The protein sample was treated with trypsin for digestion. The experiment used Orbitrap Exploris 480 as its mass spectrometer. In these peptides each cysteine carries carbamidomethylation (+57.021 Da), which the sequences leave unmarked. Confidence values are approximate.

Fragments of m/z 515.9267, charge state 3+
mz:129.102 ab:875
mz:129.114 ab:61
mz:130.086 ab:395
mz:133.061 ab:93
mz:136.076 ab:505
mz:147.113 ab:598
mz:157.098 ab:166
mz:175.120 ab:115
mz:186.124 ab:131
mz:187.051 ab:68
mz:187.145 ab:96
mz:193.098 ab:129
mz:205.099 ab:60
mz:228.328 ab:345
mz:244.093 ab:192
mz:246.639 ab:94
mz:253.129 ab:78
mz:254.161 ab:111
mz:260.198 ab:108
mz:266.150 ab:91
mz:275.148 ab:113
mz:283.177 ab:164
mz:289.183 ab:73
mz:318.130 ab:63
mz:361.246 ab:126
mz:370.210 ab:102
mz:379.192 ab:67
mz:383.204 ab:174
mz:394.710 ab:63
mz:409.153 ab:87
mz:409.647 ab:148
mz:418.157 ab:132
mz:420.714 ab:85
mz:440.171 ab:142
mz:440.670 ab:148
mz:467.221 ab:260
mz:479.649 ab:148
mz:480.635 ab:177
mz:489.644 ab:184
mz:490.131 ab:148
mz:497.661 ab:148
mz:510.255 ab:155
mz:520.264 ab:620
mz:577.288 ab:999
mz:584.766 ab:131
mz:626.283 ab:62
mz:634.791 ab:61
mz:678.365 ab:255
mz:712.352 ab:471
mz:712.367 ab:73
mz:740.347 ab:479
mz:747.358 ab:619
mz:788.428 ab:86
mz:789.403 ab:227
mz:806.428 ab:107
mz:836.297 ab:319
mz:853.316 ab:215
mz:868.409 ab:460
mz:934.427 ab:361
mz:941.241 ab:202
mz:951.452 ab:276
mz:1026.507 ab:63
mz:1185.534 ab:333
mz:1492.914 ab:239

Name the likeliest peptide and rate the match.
{"RPEHGYQTTDTLK": "99%"}

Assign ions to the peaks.
129.10 [y1-H2O] | 129.11 [a1] | 130.09 [y1-NH3] | 136.08 [immonium Y] | 147.11 [y1] | 254.16 [b2] | 260.20 [y2] | 318.13 [int TTD] | 361.25 [y3] | 383.20 [b3] | 394.71 [y7-H2O++] | 510.26 [precursor-NH3+++] | 520.26 [b4] | 577.29 [b5] | 634.79 [b11-H2O++] | 678.37 [y6] | 712.35 [a6] | 740.35 [b6] | 789.40 [y7-NH3] | 806.43 [y7] | 868.41 [b7] | 951.45 [b8-H2O] | 1026.51 [y9] | 1185.53 [b10]

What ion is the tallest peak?
m/z 577.288 is b5: the first 5 residues (RPEHG), charge 1+.

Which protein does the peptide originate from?
Cytolysin RtxA (rtxA, A1YKW7), residues 703 to 715 (shared; other genes: 1).